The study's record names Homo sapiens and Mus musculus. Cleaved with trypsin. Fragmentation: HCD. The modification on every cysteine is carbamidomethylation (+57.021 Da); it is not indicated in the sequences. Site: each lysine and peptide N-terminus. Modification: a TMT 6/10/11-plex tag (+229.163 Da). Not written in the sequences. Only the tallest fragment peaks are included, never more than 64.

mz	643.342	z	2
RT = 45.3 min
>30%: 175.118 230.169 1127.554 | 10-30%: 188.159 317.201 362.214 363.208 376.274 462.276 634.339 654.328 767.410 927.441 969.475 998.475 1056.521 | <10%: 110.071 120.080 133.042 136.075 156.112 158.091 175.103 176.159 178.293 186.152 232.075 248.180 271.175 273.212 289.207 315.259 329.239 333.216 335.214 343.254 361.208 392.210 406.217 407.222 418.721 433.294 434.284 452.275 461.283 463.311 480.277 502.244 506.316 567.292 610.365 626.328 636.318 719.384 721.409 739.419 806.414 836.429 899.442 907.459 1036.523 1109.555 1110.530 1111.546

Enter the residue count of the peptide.
Length: 9 residues.

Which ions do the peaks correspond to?
* 175.118 = y1
* 719.384 = y6
* 806.414 = y7
* 969.475 = y8
* 317.201 = b1
* 567.292 = b3
* 654.328 = b4
* 767.410 = b5
* 927.441 = b6
* 998.475 = b7
* 158.091 = y1-NH3
* 271.175 = y2-NH3
* 502.244 = y4-NH3
* 636.318 = b4-H2O
* 289.207 = a1
* 626.328 = a4
* 739.419 = a5
* 899.442 = a6
* 634.339 = p-H2O^2
* 133.042 = imm(C(cam))
* 136.075 = imm(Y)
* 230.169 = tag ion

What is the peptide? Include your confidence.
SYSSICALR [high, 99%]

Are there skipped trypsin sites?
The peptide contains none.